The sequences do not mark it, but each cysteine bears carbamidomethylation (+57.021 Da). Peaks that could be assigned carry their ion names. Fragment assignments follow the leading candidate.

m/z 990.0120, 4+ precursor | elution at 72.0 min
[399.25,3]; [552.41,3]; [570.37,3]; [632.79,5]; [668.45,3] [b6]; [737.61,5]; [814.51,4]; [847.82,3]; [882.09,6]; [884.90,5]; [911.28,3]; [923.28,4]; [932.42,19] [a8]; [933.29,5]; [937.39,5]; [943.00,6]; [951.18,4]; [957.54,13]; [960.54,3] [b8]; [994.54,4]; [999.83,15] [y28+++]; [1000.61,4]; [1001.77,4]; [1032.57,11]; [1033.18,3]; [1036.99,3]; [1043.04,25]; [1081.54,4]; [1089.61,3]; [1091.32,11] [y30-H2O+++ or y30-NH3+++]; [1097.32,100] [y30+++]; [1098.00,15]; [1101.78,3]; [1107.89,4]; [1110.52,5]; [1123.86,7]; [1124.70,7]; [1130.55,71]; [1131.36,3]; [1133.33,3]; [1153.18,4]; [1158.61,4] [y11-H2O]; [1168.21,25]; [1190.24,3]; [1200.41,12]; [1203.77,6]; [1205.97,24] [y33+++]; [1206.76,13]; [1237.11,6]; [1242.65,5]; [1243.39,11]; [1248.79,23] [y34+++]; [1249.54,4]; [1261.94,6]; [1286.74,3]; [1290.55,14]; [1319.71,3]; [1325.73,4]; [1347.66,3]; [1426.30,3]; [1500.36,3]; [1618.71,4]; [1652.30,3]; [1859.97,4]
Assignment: VNQNLVYESGSLNFSKLEIQSQVDSQHVGHSVLTAK isolated at M+1 (confidence 60%); alternatively VNQNLVYESGSLNFSKLEIQ(deam)SQVDSQHVGHSVLTAK (confidence 10%); alternatively VNQNLVYESGSLNFSKLEIQSQ(deam)VDSQHVGHSVLTAK (confidence 5%); alternatively VNQNLVYESGSLNFSKLEIQSQVDSQ(deam)HVGHSVLTAK (confidence 5%)
Protein match: Apolipoprotein B-100 (APOB, P04114)
Measured neutral mass: 3956.019 Da (M+1 peak)

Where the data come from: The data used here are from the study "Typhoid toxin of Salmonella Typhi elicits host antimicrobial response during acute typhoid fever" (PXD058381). Sample origin: Homo sapiens. Recorded for this sample: material: blood plasma, immunodepleted of 14 abundant proteins. The protease here was trypsin. Data were collected with CID fragmentation on LTQ Orbitrap Elite. Fragments were measured at unit resolution, so match them within 0.5 m/z.